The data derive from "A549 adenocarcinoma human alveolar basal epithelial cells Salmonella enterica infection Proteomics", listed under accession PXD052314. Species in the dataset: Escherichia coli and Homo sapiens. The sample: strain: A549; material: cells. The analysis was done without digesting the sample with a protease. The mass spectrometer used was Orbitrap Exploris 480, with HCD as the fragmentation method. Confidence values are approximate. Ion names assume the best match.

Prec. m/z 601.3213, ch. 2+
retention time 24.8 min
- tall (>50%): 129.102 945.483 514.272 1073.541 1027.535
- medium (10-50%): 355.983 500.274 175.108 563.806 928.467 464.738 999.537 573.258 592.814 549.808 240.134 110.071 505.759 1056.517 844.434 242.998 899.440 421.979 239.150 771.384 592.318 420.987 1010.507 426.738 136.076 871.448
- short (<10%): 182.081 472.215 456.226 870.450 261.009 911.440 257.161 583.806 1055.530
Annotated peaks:
* 175.108 = y2
* 844.434 = y8
* 945.483 = y9
* 1073.541 = y10
* 257.161 = b2
* 928.467 = b8
* 464.738 = b8^2+
* 1027.535 = b9
* 514.272 = b9^2+
* 563.806 = b10^2+
* 1055.530 = y10-18
* 1056.517 = y10-17
* 239.150 = b2-18
* 240.134 = b2-17
* 911.440 = b8-17
* 456.226 = b8-17^2+
* 1010.507 = b9-17
* 505.759 = b9-17^2+
* 999.537 = a9
* 592.318 = parent-18^2+
* 592.814 = parent-17^2+
Putative peptide: KQTGRPEMVVG
Est. probability: 99%
Modified residues: none; Error: -0.4 ppm; Bond coverage: 6 of 10; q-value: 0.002; Protein match: 26S proteasome non-ATPase regulatory subunit 14 (PSMD14, O00487); Position in protein: 100-110; Species: Homo sapiens; Measured neutral mass: 1200.628 Da; Stretches of unproven order: G4-M8